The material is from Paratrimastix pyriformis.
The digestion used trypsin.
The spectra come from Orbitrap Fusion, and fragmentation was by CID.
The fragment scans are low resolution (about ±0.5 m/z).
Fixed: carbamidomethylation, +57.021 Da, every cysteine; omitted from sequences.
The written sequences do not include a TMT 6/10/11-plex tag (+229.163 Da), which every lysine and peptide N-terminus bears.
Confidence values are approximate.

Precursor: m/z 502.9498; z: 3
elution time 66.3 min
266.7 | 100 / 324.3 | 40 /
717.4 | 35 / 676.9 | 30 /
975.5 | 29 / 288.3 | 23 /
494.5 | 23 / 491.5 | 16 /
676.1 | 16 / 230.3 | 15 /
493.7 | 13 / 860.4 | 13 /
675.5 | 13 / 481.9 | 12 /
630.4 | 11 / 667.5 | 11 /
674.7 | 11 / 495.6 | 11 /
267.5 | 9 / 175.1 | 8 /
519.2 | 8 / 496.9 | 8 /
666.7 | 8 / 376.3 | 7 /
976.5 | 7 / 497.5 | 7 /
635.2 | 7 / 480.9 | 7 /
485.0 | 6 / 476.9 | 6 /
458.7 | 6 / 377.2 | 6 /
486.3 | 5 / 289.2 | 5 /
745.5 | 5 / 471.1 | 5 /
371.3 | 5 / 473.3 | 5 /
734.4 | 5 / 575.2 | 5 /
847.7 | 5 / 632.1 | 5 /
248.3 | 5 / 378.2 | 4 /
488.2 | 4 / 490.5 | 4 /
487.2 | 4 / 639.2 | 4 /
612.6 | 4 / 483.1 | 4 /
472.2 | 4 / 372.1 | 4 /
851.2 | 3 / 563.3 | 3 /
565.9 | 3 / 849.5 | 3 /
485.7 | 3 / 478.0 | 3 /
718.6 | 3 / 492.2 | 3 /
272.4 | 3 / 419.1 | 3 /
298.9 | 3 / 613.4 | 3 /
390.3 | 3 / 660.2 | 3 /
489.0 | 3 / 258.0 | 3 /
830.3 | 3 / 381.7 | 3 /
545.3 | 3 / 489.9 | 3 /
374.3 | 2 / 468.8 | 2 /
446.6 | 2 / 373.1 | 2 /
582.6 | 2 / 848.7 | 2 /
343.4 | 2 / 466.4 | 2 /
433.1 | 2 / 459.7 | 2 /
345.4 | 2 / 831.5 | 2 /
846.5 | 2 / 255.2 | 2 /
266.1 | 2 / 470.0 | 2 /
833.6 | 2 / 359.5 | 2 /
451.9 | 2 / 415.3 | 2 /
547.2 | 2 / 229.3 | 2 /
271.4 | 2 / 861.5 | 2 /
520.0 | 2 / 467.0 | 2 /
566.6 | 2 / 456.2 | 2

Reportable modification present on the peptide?
No, none to report.

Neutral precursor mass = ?
1505.828 Da = 3 × (m/z − 1.00728).

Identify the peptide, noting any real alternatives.
CELLDDKR
Probability: 0.99

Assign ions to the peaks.
266.7 y_2++, 324.3 y_3++, 975.5 b_6+, 491.5 a_2+, 860.4 b_5+, 630.4 y_3-NH3+, 175.1 y_1+, 519.2 b_2+, 976.5 b_6+ M+1, 390.3 b_1+, 861.5 b_5+ M+1